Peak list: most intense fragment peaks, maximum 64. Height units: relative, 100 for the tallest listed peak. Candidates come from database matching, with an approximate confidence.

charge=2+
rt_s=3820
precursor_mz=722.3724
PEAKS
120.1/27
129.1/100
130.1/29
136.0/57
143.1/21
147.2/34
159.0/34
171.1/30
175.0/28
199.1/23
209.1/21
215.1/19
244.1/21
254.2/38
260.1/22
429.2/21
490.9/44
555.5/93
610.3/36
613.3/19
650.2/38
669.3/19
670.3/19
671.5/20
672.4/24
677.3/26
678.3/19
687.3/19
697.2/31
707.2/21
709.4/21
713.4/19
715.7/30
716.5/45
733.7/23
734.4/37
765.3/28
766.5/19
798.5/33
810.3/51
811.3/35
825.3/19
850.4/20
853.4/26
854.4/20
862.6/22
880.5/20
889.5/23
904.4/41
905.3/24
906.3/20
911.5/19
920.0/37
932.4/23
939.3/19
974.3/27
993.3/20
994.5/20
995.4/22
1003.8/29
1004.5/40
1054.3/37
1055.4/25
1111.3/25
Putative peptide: [Carbamidomethyl]-VGGQIGELEEDLK
Estimated confidence: long shot, 10%
Could also be: VGGQIGELEED[Carbamidomethyl]LK (long shot, 5%); VGGQIGE[Carbamidomethyl]LEEDLK (long shot, 5%); VGGQIGELEE[Carbamidomethyl]DLK (long shot, 5%); something else (likely, 75%)
Precursor neutral mass: 1442.730 Da
Identified fragments for the first candidate: 129.1 a(1)+ | 147.2 y(1)+ | 932.4 y(8)+ | 260.1 y(2)+ | 713.4 precursor-H2O++

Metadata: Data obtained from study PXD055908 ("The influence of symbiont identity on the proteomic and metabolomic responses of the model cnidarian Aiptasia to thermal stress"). Species: Exaiptasia diaphana. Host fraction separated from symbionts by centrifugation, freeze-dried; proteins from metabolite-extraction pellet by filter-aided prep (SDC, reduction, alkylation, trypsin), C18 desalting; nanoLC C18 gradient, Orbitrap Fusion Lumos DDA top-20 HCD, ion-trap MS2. For digestion, trypsin was used. Spectra from Orbitrap Fusion Lumos, fragmentation method HCD. MS2 resolution: low (0.5 m/z tolerance).